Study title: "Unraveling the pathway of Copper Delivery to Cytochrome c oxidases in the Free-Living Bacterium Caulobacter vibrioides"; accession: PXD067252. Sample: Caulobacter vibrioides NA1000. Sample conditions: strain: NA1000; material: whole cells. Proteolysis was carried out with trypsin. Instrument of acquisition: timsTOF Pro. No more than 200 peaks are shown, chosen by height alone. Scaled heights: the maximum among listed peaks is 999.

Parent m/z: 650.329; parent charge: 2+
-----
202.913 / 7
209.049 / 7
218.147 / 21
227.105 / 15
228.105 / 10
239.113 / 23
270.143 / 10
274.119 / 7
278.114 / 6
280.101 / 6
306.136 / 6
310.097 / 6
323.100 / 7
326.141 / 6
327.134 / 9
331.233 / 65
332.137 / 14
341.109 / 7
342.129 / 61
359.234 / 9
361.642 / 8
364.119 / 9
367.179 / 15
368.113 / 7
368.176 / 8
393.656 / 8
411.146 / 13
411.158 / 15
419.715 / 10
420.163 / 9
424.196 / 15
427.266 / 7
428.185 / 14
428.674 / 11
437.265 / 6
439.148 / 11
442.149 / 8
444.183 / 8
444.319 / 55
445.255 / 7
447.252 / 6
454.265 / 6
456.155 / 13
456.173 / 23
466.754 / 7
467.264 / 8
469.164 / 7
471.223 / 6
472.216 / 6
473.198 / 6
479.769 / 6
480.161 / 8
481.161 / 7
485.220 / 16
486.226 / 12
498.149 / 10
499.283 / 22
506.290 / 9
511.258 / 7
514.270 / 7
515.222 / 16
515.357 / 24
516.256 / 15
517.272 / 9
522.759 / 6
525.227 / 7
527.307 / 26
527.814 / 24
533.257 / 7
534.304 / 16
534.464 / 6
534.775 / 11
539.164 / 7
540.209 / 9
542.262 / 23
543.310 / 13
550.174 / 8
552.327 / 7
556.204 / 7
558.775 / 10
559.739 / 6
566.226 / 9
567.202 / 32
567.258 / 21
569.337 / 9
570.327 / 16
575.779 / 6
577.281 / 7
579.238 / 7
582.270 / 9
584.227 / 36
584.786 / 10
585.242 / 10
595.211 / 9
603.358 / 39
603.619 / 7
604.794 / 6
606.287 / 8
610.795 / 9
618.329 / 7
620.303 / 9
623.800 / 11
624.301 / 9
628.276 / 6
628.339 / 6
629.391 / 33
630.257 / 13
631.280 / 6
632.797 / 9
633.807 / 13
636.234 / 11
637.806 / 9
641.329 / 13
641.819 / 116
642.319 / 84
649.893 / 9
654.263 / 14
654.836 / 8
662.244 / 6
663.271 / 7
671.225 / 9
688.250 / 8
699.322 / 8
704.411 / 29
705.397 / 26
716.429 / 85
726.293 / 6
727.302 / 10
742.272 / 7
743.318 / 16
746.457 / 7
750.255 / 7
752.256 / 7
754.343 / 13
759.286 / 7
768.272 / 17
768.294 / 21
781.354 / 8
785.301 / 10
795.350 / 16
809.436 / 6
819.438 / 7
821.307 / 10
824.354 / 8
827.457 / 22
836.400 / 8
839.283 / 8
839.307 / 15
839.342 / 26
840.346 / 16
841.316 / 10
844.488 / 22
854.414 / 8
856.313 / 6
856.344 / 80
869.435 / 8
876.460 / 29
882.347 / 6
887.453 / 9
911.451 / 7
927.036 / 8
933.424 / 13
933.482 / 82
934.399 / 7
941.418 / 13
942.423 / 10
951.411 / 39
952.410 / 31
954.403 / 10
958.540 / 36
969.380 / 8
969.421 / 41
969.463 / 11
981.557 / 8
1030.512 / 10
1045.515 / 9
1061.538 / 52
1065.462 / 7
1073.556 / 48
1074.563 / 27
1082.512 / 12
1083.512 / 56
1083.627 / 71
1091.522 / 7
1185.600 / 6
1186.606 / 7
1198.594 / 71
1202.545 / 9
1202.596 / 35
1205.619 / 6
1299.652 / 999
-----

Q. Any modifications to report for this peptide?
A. Modifications to report: none.

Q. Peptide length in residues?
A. The peptide is 12 residues long.

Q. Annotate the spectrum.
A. y3 +LAR 359.234, y5 +PF 603.358, y6 +T 704.411, y7 +D 819.438, y8 +G 876.460, y9 +G 933.482, y10 +Q 1061.538, y11 +H 1198.594, b2 +TH 239.113, b3 +Q 367.179, b4 +G 424.196, b9 941.418, y10-NH3^2 522.759, parent-H2O^2 641.329, parent-NH3^2 641.819, parent 1299.652, parent-NH3^2 iso1 642.319, b9 iso1 942.423

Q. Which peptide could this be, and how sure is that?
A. THQGGDTPFLAR [90%]

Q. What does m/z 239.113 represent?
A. m/z: 239.113 | Ion: b2 | Description: the first 2 residues (TH), charge 1+

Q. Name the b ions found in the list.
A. b2, b3, b4 and b9.